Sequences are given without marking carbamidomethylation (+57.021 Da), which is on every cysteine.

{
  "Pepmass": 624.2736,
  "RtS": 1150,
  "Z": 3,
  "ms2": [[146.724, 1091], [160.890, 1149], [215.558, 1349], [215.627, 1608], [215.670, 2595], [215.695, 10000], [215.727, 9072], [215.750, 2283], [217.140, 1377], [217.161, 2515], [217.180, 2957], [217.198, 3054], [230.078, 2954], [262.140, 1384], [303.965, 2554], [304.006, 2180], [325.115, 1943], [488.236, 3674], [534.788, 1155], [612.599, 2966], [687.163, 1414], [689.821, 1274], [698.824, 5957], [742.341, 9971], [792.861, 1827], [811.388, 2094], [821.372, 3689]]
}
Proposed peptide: DNGTSGEENRPPEPEDK (very likely)
Elemental formula: C74H115N23O34
Cleavages seen: 7 of 16
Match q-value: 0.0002
Taxon: Danio rerio
Neutral mass: 1869.799 Da
Peaks accounted for: y2 +DK at 262.140; y4 +PE at 488.236; y7 +PPE at 811.388; y12²⁺ at 698.824; y13²⁺ +S at 742.341; y14²⁺ +T at 792.861; y15²⁺ +G at 821.372; b2 +DN at 230.078; y12-H2O²⁺ at 689.821

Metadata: Sample species: Danio rerio. The sample: material: photoreceptor outer segments (retina); genotype: bbs1 knockout; time: adult, 5 months; extract: sucrose gradient enriched outer segments. Enzyme used for proteolysis: trypsin. MS/MS on Q Exactive HF, fragmentation by HCD.